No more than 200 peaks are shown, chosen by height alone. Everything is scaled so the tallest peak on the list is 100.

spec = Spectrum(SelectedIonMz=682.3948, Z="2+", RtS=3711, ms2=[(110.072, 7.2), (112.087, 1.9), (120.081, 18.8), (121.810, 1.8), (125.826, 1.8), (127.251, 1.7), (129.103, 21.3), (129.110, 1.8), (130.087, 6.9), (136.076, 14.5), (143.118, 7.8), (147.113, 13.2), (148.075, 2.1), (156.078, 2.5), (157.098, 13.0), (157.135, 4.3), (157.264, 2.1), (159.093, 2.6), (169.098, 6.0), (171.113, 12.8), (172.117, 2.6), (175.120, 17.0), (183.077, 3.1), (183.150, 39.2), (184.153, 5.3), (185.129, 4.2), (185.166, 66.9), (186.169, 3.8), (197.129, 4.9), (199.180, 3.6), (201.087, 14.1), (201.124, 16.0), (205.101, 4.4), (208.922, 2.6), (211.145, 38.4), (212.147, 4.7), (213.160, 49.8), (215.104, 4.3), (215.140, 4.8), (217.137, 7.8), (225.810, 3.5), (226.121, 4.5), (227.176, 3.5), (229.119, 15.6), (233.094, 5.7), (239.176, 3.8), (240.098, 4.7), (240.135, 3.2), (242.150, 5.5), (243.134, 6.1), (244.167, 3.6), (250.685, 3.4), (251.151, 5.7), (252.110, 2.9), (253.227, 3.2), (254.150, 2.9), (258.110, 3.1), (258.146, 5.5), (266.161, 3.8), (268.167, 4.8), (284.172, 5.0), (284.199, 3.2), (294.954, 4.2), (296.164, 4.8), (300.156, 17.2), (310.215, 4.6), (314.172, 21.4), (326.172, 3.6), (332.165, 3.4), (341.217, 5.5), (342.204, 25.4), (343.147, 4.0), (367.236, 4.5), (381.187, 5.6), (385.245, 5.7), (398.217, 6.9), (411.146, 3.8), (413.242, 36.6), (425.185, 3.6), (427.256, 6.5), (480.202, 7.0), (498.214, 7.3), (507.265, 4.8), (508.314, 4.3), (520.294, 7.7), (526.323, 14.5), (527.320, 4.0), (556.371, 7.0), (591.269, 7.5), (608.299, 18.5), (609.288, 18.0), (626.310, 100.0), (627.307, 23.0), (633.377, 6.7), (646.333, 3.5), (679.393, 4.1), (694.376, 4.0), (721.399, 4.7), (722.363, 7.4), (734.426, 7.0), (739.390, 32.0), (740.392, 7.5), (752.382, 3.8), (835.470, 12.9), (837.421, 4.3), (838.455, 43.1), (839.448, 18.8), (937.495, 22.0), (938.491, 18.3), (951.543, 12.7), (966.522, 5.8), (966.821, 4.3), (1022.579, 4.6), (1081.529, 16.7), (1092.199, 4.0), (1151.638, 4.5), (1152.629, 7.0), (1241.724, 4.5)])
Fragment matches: 110.072 = Imm-H, 129.103 = y1-H2O, 130.087 = y1-NH3, 147.113 = y1, 157.135 = internal AI-CO, 183.077 = internal EA-H2O, 183.150 = internal LP-CO, 184.153 = internal LP-CO isotope, 185.129 = internal AI, 185.166 = a2, 186.169 = a2 isotope, 201.087 = internal EA, 201.124 = internal VE-CO, 211.145 = internal LP, 212.147 = internal LP isotope, 213.160 = b2, 229.119 = internal VE, 252.110 = internal NH, 266.161 = y2-H2O, 284.172 = y2, 284.199 = internal AIV, 296.164 = internal EAI-H2O, 300.156 = internal VEA, 310.215 = internal VLP, 314.172 = internal EAI, 342.204 = b3, 343.147 = internal PMN, 381.187 = y3-NH3, 385.245 = a4, 398.217 = y3, 413.242 = b4, 480.202 = internal PMNH, 508.314 = b5-H2O, 526.323 = b5, 609.288 = y5-NH3, 626.310 = y5, 627.307 = y5 isotope, 722.363 = y6-NH3, 739.390 = y6, 740.392 = y6 isotope, 838.455 = y7, 951.543 = y8, 1022.579 = y9, 1151.638 = y10
Best candidate: LVEAIVLPMNHK
P(correct): 0.99
Could also be: -
Mass error: +4.2 ppm
Share of listed intensity explained: 62%
Cleavages seen: 9 of 11
Protein: 26S proteasome regulatory subunit 6A (PSMC3, P17980)
Protein positions: 198-209
Taxon: Homo sapiens
Stretches of unproven order: L1-V2, P8-M9

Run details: Species of origin: Homo sapiens. Dissociation method: HCD.